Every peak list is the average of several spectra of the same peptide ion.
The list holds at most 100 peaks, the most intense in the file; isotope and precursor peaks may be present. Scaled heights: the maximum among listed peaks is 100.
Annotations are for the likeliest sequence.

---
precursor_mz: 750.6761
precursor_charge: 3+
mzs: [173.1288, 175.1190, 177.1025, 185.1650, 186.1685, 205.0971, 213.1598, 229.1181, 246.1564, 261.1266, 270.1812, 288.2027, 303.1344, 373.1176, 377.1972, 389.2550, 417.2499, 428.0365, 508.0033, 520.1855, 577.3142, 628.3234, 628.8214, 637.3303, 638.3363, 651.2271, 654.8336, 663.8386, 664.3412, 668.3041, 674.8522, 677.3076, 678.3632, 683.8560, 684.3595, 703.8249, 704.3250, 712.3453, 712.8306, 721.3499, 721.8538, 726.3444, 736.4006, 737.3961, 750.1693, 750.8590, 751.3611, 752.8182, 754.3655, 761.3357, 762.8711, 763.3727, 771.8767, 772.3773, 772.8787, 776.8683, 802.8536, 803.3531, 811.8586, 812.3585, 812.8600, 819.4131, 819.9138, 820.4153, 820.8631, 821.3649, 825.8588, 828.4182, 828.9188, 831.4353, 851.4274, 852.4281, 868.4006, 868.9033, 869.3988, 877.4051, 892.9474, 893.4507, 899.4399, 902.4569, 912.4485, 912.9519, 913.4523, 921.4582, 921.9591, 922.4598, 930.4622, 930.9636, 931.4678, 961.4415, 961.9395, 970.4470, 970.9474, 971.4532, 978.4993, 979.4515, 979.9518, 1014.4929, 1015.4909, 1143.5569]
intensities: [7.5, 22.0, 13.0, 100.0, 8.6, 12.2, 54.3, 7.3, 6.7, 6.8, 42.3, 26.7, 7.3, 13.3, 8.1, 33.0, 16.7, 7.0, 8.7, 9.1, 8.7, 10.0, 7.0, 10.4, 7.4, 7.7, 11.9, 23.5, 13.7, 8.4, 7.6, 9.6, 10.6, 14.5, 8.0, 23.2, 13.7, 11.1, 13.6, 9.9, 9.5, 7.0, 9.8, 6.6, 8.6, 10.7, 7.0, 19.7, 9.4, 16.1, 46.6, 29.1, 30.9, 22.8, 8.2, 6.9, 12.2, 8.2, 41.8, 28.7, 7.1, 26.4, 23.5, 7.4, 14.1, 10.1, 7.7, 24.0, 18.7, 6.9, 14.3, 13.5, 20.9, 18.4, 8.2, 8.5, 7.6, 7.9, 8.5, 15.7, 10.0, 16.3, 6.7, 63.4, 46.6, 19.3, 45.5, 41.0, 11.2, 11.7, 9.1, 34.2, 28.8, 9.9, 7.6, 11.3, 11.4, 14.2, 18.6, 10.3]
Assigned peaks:
- 175.1190: y1 +R
- 246.1564: y2 +A
- 377.1972: y3 +M
- 577.3142: y5 +SI
- 678.3632: y6 +T
- 902.4569: y8 +SH
- 677.3076: y12++
- 712.8306: y13++ +A
- 213.1598: b2 +VL
- 270.1812: b3 +G
- 417.2499: b4 +F
- 628.3234: y12-H3PO4++
- 668.3041: y12-H2O++
- 663.8386: y13-H3PO4++
- 703.8249: y13-H2O++
- 721.3499: y14-H3PO4++
- 761.3357: y14-H2O++
- 811.8586: y15-H3PO4++
- 868.4006: y16-H3PO4++
- 970.4470: y18-H3PO4++
- 185.1650: a2
- 389.2550: a4
- 186.1685: a2 M+1
- 628.8214: y12-H3PO4++ M+1
- 664.3412: y13-H3PO4++ M+1
- 704.3250: y13-H2O++ M+1
- 721.8538: y14-H3PO4++ M+1
- 812.3585: y15-H3PO4++ M+1
- 812.8600: y15-H3PO4++ M+2
- 868.9033: y16-H3PO4++ M+1
- 869.3988: y16-H3PO4++ M+2
- 970.9474: y18-H3PO4++ M+1
- 971.4532: y18-H3PO4++ M+2
Candidate sequences: {"VLGFIT(ph)DAGGRT(ph)SHTSIMAR": 0.45, "VLGFIT(ph)DAGGRTS(ph)HTSIMAR": 0.45, "VLGFITDAGGRT(ph)S(ph)HTSIMAR": 0.05}
The doubt is over which residue is modified.
From protein: Phosphoenolpyruvate-protein phosphotransferase (ptsI, P08839) | Position in protein: 176-195

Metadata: Taxonomy: Escherichia coli. Fragmentation mode: HCD.